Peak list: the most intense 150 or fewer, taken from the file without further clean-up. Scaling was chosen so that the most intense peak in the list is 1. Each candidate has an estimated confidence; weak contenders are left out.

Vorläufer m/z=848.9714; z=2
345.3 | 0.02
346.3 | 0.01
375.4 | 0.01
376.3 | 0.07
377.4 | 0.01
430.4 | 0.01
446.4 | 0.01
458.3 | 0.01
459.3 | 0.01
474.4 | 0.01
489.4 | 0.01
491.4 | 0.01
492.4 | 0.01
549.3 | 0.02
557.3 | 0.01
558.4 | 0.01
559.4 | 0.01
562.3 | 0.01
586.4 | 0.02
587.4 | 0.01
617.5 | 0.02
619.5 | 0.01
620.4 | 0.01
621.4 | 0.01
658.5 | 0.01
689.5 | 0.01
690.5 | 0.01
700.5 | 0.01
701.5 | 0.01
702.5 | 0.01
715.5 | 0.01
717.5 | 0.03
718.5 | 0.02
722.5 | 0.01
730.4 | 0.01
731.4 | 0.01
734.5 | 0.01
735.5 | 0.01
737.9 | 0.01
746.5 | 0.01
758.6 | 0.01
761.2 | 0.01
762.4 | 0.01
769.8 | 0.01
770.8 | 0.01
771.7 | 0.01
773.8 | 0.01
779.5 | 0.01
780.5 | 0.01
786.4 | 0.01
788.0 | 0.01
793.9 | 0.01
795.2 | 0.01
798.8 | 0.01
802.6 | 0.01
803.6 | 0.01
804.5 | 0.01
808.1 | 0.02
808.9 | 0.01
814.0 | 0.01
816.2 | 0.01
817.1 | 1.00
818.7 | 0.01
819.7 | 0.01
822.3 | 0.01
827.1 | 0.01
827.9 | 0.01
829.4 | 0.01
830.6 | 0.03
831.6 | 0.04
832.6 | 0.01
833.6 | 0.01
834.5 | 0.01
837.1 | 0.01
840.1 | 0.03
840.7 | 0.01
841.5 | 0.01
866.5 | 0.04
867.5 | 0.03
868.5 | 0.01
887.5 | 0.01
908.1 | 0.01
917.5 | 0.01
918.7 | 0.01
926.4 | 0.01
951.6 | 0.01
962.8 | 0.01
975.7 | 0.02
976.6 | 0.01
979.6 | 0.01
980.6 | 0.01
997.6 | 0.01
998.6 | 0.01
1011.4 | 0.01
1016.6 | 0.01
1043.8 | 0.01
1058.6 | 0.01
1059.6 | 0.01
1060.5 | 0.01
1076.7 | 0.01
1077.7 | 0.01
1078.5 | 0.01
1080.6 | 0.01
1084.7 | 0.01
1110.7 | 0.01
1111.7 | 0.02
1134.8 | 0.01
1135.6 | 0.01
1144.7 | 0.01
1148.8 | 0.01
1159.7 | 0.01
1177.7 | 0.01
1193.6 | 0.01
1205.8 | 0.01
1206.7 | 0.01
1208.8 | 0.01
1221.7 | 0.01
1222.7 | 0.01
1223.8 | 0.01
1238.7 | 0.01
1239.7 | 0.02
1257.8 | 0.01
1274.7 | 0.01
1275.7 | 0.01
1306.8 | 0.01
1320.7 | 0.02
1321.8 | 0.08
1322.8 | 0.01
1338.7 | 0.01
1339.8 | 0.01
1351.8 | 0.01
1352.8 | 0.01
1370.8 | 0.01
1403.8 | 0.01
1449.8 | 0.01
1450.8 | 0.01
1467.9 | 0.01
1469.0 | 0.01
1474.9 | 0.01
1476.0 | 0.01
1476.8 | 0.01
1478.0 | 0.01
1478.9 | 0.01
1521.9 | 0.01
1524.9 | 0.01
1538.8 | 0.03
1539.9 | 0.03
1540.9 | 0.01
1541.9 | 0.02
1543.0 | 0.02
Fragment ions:
mz,ion
376.3,y1 +K(tmt)
1321.8,b10
830.6,b5-NH3
840.1,precursor-H2O^2+
377.4,y1 iso1
1322.8,b10 iso1
Hits:
1) (tmt)-N(deam)LFIEAGC(cam)SVK(tmt) 0.80
Neutral mass: 1695.928 Da

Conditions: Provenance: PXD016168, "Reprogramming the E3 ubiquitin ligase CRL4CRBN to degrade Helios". The sample originates from Homo sapiens. Conditions of this sample: run type: fraction series; strain: Jurkat; material: cells; health: T-cell acute lymphoblastic leukemia cell line; time: 4 hours; tmt channels: vehicle (DMSO) x3, ALV1 1 µM, ALV2 1 µM; fraction: 18. Proteolysis: trypsin. Instrument: Orbitrap Fusion Lumos (fragmentation by CID). Fragment masses are of low resolution, good to about 0.5 m/z.